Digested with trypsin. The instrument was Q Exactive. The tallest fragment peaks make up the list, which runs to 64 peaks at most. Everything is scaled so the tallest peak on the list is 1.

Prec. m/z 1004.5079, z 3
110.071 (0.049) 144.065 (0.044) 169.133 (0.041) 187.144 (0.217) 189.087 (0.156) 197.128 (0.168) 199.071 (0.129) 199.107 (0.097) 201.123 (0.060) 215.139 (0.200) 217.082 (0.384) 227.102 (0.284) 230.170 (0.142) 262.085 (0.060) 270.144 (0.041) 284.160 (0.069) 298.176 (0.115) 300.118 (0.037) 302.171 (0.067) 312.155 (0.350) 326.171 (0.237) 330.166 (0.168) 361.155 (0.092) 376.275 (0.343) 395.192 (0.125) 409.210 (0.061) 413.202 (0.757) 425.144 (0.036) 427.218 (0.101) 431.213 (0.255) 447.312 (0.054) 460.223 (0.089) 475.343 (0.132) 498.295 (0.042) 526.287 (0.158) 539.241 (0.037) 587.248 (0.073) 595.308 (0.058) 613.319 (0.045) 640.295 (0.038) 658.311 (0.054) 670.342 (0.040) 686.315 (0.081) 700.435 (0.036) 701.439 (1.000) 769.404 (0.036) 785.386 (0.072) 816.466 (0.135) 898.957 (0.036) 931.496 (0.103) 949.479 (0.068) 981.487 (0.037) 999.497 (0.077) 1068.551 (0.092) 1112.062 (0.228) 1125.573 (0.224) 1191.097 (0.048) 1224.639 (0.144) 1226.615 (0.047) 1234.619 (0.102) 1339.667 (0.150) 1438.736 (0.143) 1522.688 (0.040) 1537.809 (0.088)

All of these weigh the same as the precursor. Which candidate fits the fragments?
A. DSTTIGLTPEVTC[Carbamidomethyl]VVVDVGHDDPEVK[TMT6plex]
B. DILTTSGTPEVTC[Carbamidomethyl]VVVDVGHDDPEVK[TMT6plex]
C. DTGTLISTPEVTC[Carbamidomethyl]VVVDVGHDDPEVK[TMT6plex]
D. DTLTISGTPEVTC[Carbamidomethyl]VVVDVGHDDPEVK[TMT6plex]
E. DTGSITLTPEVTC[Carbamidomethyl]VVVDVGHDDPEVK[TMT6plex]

Best fit: D

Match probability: 0.99
Fragment annotation: imm H 110.071, int TL-CO 187.144, a2 189.087, int TL-H2O 197.128, b2-H2O 199.071, int TP 199.107, int IS 201.123, int TL 215.139, b2 217.082, int PE 227.102, tag ion 230.170, int TC[Carbamidomethyl] 262.085, a3 302.171, b3-H2O 312.155, int PEV 326.171, b3 330.166, int VTC[Carbamidomethyl] 361.155, y1 376.275, b4-H2O 413.202, int GHDD 425.144, int TPEV 427.218, b4 431.213, int VTC[Carbamidomethyl]V 460.223, y2 475.343, b5-H2O 526.287, int PEVTC[Carbamidomethyl] 587.248, b6-H2O 613.319, y10 2+ 670.342, int PEVTC[Carbamidomethyl]V 686.315, y4 701.439, y12 2+ 769.404, y5 816.466, y14 2+ 898.957, y6 931.496, y15 2+ 949.479, y7 1068.551, y18 2+ 1112.062, y8 1125.573, y20 2+ 1191.097, y9 1224.639, y21 2+ 1234.619, y10 1339.667, y11 1438.736, y12 1537.809